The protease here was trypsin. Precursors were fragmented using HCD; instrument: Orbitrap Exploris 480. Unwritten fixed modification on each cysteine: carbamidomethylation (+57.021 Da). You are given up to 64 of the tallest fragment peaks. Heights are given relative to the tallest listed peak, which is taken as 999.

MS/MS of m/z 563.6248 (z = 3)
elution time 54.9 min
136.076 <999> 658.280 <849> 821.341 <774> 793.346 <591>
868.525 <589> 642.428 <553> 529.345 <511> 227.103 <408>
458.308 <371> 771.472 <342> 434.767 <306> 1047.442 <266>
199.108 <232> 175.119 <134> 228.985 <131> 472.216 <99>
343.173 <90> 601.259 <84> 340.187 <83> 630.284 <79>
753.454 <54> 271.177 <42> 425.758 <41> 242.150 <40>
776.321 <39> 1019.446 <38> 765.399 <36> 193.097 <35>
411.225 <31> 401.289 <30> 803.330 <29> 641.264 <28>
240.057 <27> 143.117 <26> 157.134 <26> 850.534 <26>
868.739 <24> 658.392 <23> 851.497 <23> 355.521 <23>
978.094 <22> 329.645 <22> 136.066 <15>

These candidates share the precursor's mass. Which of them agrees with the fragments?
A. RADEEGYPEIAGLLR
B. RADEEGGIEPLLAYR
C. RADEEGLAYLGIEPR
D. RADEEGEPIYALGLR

A
Matched b and y fragment ions: 15 for A, 6 for B, 6 for C and 8 for D.

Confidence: very high, 99%
What each peak is: {"136.076": "imm(Y)", "175.119": "y1", "199.108": "int(PE-CO)", "227.103": "int(PE)", "242.150": "int(IAG)", "271.177": "y2-NH3", "329.645": "b6++", "340.187": "int(PEI)", "343.173": "b3", "401.289": "y3", "411.225": "int(PEIA)", "425.758": "y8-H2O++", "434.767": "y8++", "458.308": "y4", "472.216": "b4", "529.345": "y5", "601.259": "b5", "630.284": "a6", "642.428": "y6", "658.280": "b6", "771.472": "y7", "793.346": "a7", "803.330": "b7-H2O", "821.341": "b7", "851.497": "y8-NH3", "868.525": "y8", "1019.446": "a9", "1047.442": "b9"}